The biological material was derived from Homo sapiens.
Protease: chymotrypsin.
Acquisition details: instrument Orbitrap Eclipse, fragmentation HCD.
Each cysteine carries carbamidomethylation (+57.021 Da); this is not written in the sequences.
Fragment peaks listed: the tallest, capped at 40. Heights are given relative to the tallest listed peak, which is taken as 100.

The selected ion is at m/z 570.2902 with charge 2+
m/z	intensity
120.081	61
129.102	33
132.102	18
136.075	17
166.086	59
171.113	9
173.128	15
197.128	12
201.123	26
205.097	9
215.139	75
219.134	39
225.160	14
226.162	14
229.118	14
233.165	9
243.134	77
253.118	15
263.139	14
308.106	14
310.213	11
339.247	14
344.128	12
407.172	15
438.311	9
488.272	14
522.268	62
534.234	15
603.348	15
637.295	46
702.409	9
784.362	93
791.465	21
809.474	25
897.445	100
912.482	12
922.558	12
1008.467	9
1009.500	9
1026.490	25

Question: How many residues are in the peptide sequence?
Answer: Residue count: 9.

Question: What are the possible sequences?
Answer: LEIFDERAF
Chance of being right: 99%

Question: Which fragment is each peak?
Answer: y1 166.086; y4 522.268; y5 637.295; y6 784.362; y7 897.445; y8 1026.490; b2 243.134; a2 215.139; immonium F 120.081

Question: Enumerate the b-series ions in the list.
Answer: b2.

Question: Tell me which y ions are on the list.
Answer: y1, y4, y5, y6, y7 and y8.

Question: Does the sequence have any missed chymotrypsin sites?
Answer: The enzyme failed to cut after L1 and F4, giving a count of 2.